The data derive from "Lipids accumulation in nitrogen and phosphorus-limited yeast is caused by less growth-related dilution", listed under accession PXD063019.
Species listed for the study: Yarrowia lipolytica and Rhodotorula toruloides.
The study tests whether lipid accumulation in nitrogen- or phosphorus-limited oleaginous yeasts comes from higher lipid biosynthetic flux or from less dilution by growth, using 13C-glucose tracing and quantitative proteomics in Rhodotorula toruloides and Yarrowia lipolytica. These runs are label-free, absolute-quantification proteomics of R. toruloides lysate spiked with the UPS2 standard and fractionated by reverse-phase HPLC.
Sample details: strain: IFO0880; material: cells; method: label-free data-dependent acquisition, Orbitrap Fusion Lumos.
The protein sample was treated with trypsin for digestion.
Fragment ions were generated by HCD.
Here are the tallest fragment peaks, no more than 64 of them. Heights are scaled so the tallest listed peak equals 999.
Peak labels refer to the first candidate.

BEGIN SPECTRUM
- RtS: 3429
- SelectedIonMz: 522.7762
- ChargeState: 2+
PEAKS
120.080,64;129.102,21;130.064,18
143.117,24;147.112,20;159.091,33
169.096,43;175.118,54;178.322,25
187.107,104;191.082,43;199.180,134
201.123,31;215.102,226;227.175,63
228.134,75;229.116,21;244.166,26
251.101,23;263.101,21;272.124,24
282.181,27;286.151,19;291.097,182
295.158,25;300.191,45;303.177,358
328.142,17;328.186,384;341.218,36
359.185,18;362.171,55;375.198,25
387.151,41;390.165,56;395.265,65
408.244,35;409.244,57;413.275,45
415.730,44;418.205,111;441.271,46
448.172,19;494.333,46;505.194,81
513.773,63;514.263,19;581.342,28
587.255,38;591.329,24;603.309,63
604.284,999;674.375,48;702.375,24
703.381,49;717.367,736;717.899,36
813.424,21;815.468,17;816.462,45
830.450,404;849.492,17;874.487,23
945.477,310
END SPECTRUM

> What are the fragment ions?
imm(W) at 159.09 | y1 at 175.12 | a2 at 187.11 | II-CO internal at 199.18 | DI-CO internal at 201.12 | b2 at 215.10 | II internal at 227.18 | DI internal at 229.12 | y2-NH3 at 286.15 | a3 at 300.19 | y2 at 303.18 | b3 at 328.19 | y5++ at 359.19 | a4 at 413.28 | y6++ at 415.73 | y3 at 418.21 | b4 at 441.27 | parent-H2O++ at 513.77 | parent-NH3++ at 514.26 | y4-NH3 at 587.26 | y4 at 604.28 | y5 at 717.37 | y6-NH3 at 813.42 | y6 at 830.45 | y7 at 945.48

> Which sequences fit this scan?
VDIIWDQR (99%)

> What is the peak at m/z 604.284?
At m/z 604.284 the ion is y4, which denotes the last 4 residues (WDQR), charge 1+.

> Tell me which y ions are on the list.
y1, y2, y3, y4, y5, y6 and y7.